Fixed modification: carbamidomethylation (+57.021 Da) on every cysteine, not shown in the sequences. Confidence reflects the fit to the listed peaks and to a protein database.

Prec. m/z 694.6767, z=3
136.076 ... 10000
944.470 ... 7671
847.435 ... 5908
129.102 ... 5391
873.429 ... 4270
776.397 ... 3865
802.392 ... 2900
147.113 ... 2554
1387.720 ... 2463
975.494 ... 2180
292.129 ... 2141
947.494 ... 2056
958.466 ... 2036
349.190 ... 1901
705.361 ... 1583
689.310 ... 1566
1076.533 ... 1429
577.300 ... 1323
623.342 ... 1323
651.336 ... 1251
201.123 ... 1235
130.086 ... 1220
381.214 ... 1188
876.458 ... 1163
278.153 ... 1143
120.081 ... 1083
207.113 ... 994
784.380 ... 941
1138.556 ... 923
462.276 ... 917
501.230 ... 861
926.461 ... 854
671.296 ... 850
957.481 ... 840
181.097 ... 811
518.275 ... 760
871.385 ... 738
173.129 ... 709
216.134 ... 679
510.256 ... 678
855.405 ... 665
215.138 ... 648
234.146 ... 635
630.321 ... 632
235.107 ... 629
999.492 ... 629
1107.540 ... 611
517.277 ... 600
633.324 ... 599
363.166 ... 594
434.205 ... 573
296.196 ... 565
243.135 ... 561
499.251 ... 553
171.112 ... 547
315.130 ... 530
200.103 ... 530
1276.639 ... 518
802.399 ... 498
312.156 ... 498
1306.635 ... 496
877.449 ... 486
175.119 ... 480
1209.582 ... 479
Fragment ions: y1 = 147.113, y2 = 278.153, y3 = 349.190, y4 = 462.276, y5 = 577.300, y6 = 705.361, y7 = 776.397, y8 = 847.435, y9 = 975.494, y10 = 1138.556, y11 = 1209.582, b5 = 501.230, b7 = 689.310, b8 = 802.392, b9 = 873.429, b10 = 944.470, b11 = 1107.540, b13 = 1306.635, y1-H2O = 129.102, y1-NH3 = 130.086, y9-H2O = 957.481, y9-NH3 = 958.466, b7-H2O = 671.296, b8-H2O = 784.380, b10-H2O = 926.461, a2 = 216.134, int. QA = 200.103, int. AY-CO = 207.113, int. TL = 215.138, int. AY = 235.107, int. YQ = 292.129, int. AQD = 315.130, int. AYQ = 363.166, int. AAYQ = 434.205, imm Y = 136.076
Proposed sequence: KDAADSTLAAYQAAQDIAMK (99%)
Modifications: none | Chemical formula: C88H144N24O32S | Theoretical neutral mass: 2081.0099 Da | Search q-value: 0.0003 | Observed mass: 2081.008 Da | Order taken from the database: K1-D5, S6-T7

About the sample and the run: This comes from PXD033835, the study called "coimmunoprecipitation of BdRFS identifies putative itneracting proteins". Source species: Brachypodium distachyon. Conditions of this sample: material: leaf; health: healthy; extract: co-immunoprecipitation eluate, in-gel trypsin digest. Peptides were produced with trypsin as the protease. The measurements were made on Q Exactive HF. Where isotope peaks gave a fragment's charge, it was converted to its singly charged m/z.